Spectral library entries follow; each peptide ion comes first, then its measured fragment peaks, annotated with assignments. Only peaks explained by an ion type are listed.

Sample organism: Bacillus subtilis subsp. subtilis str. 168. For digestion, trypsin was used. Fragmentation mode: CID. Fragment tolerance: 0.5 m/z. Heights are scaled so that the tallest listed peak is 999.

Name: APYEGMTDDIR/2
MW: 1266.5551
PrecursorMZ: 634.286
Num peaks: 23
288.17 719 y2
314.18 29 b3-H2O
332.26 53 b3
403.31 97 y3
433.23 44 a4
461.23 238 b4
518.31 109 y4 or b5
550.28 96 y9++
598.81 558 y10++
619.30 321 y5
625.13 231 parent-H2O++
649.28 40 b6
750.41 172 y6 or b7
807.40 893 y7
808.28 91 y7 isotope
865.43 95 b8
918.45 44 y8-H2O
936.47 338 y8
962.49 30 b9-H2O
980.42 999 b9
981.37 70 b9 isotope
1099.56 304 y9
1100.56 33 y9 isotope
Estimated probability: 99%

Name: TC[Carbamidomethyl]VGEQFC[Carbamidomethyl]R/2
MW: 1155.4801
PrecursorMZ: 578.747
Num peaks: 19
262.01 263 b2
335.13 75 y2
361.12 124 b3
418.24 36 b4
482.17 196 y3
528.26 130 y8++
547.35 100 b5
548.28 46 b5 isotope
569.60 724 parent-H2O++
610.29 219 y4
657.32 112 b6-H2O
675.35 55 b6
739.36 135 y5
796.34 895 y6
797.39 44 y6 isotope
822.36 70 b7
895.43 999 y7
896.42 39 y7 isotope
982.36 39 b8
Estimated probability: 99%

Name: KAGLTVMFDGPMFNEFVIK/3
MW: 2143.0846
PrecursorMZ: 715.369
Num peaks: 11
562.76 966 y9++
570.33 444 b6
591.47 470 y10++
701.48 668 b7
749.49 855 y6
820.03 727 b15++
893.74 479 b16++
896.55 999 y7
943.19 852 b17++
999.60 615 b18++
1020.65 720 b10
Estimated probability: 99%